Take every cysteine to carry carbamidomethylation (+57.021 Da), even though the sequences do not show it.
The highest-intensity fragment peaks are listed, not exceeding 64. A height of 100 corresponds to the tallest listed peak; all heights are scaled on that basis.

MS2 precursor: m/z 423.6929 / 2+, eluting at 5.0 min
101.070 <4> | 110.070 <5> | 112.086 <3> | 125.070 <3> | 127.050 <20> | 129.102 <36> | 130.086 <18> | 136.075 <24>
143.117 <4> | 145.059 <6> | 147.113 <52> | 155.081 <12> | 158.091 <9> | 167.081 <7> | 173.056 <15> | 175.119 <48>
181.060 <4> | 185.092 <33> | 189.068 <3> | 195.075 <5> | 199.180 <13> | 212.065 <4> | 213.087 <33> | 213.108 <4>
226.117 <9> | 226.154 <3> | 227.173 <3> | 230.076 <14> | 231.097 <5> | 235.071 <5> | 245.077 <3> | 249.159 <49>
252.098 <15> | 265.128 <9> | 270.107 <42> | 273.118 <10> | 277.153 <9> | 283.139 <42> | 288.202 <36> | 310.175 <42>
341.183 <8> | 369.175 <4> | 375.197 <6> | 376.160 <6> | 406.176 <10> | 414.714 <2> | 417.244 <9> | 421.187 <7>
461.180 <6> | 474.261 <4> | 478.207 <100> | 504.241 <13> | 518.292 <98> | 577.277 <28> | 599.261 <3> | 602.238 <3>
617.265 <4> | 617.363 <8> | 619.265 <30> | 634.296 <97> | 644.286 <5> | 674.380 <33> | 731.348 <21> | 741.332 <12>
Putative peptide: DPGVGMDR, confident
Modified residues: none
Formula: C33H55N11O13S
Calculated mass: 845.3702 Da
Mass error: +1.3 ppm
Explained intensity: 41%
Bonds covered: 6 of 7
Measured neutral mass: 845.371 Da
Annotation:
101.070 <4> <?> | 110.070 <5> <?> | 112.086 <3> <R-NH3 immonium> | 125.070 <3> <?> | 127.050 <20> <?> | 129.102 <36> <?> | 130.086 <18> <?> | 136.075 <24> <?>
143.117 <4> <?> | 145.059 <6> <?> | 147.113 <52> <?> | 155.081 <12> <?> | 158.091 <9> <y1-NH3> | 167.081 <7> <?> | 173.056 <15> <?> | 175.119 <48> <y1>
181.060 <4> <?> | 185.092 <33> <a2> | 189.068 <3> <?> | 195.075 <5> <b2-H2O> | 199.180 <13> <?> | 212.065 <4> <?> | 213.087 <33> <b2> | 213.108 <4> <?>
226.117 <9> <?> | 226.154 <3> <?> | 227.173 <3> <?> | 230.076 <14> <?> | 231.097 <5> <y4-NH3²⁺> | 235.071 <5> <?> | 245.077 <3> <?> | 249.159 <49> <?>
252.098 <15> <b3-H2O> | 265.128 <9> <?> | 270.107 <42> <b3> | 273.118 <10> <y2-NH3> | 277.153 <9> <?> | 283.139 <42> <?> | 288.202 <36> <?> | 310.175 <42> <?>
341.183 <8> <a4> | 369.175 <4> <b4> | 375.197 <6> <?> | 376.160 <6> <?> | 406.176 <10> <?> | 414.714 <2> <?> | 417.244 <9> <?> | 421.187 <7> <y3>
461.180 <6> <y4-NH3> | 474.261 <4> <?> | 478.207 <100> <y4> | 504.241 <13> <?> | 518.292 <98> <?> | 577.277 <28> <y5> | 599.261 <3> <?> | 602.238 <3> <?>
617.265 <4> <y6-NH3> | 617.363 <8> <?> | 619.265 <30> <?> | 634.296 <97> <y6> | 644.286 <5> <?> | 674.380 <33> <?> | 731.348 <21> <y7> | 741.332 <12> <?>

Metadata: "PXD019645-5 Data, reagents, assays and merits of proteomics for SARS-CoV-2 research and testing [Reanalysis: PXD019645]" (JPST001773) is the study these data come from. Protease used: trypsin. The mass spectrometer was Orbitrap Fusion Lumos.